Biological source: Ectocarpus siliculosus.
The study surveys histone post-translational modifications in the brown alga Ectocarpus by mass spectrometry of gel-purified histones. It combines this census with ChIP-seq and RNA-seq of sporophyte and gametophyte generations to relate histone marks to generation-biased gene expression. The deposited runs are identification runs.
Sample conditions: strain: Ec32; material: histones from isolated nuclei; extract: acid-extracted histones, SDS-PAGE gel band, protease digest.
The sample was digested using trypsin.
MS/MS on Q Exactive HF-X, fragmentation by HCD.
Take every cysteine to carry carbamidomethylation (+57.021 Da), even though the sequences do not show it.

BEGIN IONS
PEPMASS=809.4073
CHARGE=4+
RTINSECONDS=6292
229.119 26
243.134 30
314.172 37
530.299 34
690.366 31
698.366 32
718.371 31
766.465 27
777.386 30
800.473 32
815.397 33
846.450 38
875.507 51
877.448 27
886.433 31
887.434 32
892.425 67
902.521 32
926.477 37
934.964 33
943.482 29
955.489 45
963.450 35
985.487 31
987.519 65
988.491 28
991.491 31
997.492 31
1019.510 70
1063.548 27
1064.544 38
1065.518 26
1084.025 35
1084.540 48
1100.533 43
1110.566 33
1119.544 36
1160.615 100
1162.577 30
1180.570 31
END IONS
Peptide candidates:
1. EALLEAALDAAEGADM[Oxidation]LM[Oxidation]VKPGMPYLDVIR (0.90)
Modified residues: oxidation on M16 and oxidation on M18
Monoisotopic mass: 3233.6022 Da
Error: -0.7 ppm
Share of listed intensity explained: 35%
Bond coverage: 10 of 29
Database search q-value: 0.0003
Taxon: Ectocarpus siliculosus
Order taken from the database: E1-L3, L4-A7, L8-D9, G13-A14, D15-K20, G22-M23, P24-R30
Peaks accounted for: 314.17 is b3, 698.37 is b7, 875.51 is y7, 926.48 is b9, 955.49 is y16²⁺, 1019.51 is y18²⁺, 1063.55 is y9, 1084.03 is y19²⁺, 1110.57 is y20-H2O²⁺, 1119.54 is y20²⁺, 1160.62 is y10, 1180.57 is b23²⁺